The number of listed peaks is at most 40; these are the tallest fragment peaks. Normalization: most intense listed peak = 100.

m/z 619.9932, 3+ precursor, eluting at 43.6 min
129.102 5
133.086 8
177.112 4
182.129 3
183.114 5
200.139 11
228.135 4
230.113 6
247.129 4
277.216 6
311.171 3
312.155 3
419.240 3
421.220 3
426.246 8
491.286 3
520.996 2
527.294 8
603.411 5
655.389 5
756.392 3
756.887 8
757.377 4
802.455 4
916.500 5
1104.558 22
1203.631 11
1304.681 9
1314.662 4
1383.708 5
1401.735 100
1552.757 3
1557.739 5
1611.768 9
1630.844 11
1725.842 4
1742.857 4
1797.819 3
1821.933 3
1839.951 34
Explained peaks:
m/z 426.246: y_4
m/z 527.294: y_5 +T
m/z 655.389: y_6 +K
m/z 802.455: y_7 +F
m/z 916.500: y_8 +N
m/z 1104.558: y_10 +GM
m/z 1203.631: y_11 +V
m/z 1304.681: y_12 +T
m/z 1401.735: y_13 +P
m/z 1630.844: y_15 +TQ
m/z 228.135: b_2 +QV
m/z 311.171: b_3-H2O
m/z 312.155: b_3-NH3
m/z 1314.662: b_12-NH3
m/z 756.392: b_14-H2O^2+
m/z 756.887: b_14-NH3^2+
m/z 200.139: a_2
m/z 230.113: internal TQ
Putative peptide: QVTQPTVGMNFKTPRGP
ID confidence: 99%
Modified residues: none
Elemental formula: C81H132N24O24S
Monoisotopic mass: 1856.9567 Da
Share of listed intensity explained: 64%
Protein match: Small ribosomal subunit protein eS17 (RPS17, P08708)
Taxon: Homo sapiens
Observed mass: 1856.958 Da

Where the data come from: The biological material was derived from Homo sapiens. The spectra come from peptides that were not subjected to protease digestion.